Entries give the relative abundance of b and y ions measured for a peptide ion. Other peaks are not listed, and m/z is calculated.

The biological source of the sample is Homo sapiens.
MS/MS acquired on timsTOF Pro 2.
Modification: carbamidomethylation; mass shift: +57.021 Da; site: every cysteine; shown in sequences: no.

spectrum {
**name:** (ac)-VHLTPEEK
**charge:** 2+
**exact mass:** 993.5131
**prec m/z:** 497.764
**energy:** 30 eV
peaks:
276.155 (488)(y2) 279.145 (556)(b2) 392.229 (281)(b3) 405.198 (208)(y3) 493.277 (735)(b4)
502.251 (864)(y4) 590.330 (140)(b5) 603.298 (842)(y5) 716.383 (999)(y6) 719.372 (331)(b6)
848.415 (438)(b7) 853.441 (196)(y7)
}

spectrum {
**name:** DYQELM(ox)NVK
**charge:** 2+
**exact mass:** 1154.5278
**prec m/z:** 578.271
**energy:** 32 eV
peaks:
279.098 (569)(b2) 360.224 (631)(y3) 407.156 (409)(b3) 507.260 (950)(y4) 536.199 (278)(b4)
620.344 (694)(y5) 649.283 (666)(b5) 749.386 (999)(y6) 877.445 (687)(y7) 1040.508 (208)(y8)
}

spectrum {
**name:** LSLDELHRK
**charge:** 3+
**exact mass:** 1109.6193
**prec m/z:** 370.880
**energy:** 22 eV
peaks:
341.703 (999)(y5^2+) 399.217 (535)(y6^2+) 440.273 (589)(y3) 455.759 (642)(y7^2+) 499.275 (624)(y8^2+)
553.357 (535)(y4) 558.277 (375)(b5) 682.399 (535)(y5) 797.426 (616)(y6) 910.510 (205)(y7)
}

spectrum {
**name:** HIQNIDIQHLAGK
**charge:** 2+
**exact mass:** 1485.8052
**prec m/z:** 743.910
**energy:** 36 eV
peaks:
251.150 (546)(b2) 275.171 (674)(y3) 388.255 (534)(y4) 493.252 (651)(b4) 525.314 (697)(y5)
606.336 (697)(b5) 653.373 (430)(y6) 721.363 (616)(b6) 766.457 (999)(y7) 834.447 (558)(b7)
881.484 (732)(y8) 962.505 (767)(b8) 994.568 (593)(y9) 1099.564 (593)(b9) 1108.611 (511)(y10)
1212.648 (581)(b10) 1236.670 (662)(y11)
}